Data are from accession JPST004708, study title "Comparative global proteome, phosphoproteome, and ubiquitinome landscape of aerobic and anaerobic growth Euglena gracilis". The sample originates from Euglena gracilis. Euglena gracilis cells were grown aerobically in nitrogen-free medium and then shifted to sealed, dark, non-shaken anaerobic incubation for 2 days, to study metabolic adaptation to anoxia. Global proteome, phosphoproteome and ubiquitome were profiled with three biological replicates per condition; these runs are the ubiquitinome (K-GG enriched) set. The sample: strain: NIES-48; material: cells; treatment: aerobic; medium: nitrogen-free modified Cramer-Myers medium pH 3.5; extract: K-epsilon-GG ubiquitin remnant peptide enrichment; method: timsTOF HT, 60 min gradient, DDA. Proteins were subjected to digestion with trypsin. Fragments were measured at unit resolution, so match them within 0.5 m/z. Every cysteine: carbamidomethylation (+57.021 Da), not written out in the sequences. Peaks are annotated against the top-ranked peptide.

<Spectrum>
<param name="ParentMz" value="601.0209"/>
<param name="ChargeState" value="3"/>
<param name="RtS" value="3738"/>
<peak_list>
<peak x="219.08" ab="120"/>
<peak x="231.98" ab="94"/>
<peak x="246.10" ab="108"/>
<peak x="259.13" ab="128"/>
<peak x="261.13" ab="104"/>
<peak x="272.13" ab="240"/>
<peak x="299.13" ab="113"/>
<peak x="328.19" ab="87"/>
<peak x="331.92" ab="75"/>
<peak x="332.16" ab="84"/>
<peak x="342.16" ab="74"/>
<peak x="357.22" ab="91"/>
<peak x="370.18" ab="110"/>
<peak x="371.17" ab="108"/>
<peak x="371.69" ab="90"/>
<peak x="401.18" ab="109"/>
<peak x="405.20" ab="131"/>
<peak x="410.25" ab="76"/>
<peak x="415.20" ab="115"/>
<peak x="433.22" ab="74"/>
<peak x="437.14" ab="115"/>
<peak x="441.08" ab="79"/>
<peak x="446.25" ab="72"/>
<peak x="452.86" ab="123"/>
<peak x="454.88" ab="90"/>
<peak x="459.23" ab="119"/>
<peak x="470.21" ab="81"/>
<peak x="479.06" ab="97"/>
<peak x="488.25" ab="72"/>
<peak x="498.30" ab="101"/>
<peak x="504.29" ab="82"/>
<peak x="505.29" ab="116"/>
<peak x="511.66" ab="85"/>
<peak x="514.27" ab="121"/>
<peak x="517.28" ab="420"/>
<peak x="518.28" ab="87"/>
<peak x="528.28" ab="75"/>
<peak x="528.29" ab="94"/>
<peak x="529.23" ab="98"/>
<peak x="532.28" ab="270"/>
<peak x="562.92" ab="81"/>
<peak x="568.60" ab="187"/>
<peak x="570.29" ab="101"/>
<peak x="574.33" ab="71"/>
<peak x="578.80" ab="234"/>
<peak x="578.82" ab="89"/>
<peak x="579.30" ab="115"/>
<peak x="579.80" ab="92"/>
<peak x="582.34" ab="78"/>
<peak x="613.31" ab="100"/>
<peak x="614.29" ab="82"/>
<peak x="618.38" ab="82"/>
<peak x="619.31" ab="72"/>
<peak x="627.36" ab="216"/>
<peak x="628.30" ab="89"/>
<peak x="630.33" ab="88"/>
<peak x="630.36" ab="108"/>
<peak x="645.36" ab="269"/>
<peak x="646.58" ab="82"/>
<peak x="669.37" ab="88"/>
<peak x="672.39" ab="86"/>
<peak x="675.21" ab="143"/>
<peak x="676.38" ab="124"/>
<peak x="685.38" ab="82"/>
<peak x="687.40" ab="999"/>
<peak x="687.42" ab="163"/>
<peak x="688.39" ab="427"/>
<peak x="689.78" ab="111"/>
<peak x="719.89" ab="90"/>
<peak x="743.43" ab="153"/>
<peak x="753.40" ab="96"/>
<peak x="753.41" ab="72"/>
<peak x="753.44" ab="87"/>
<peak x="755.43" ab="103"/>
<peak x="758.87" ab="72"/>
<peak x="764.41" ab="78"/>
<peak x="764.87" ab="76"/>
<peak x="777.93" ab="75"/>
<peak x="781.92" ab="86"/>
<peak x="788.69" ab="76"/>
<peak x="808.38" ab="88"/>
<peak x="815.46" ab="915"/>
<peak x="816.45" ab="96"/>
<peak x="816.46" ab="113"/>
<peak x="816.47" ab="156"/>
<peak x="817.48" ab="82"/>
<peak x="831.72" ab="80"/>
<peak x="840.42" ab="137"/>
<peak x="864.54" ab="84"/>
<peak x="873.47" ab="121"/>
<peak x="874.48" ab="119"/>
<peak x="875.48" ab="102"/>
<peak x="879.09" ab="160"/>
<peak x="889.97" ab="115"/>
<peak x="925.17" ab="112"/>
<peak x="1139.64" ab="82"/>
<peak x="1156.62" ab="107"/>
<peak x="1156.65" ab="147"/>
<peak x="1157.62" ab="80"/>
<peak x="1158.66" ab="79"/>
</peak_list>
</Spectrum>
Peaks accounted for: y4+ 517.28; y5+ +I 630.36; y6+ +G 687.40; y7+ +Q 815.46; y10+ +PMI 1156.65; y10++ 578.80; b3+ +TVA 272.13; b5+ +FL 532.28; b6+ +I 645.36; b8+ +PM 873.47; b8++ 437.14; y5-NH3+ 613.31; y6-H2O+ 669.37; b4-H2O+ 401.18; b5-H2O+ 514.27; b6-H2O+ 627.36; a5+ 504.29; y4+ M+1 518.28; b6-H2O+ M+1 628.30; y7+ M+1 816.45; y10+ M+1 1157.62
Suggested sequence: TVAFLIPMIQGILTQR (99%)
Modifications: none
Chemical formula: C83H141N21O21S
Precursor error: +4.3 ppm
From protein: RNA helicase (DDX3A, A0AA51UAP6)
Residues whose order the peaks leave open: T1-A3, F4-L5, P7-M8, L13-R16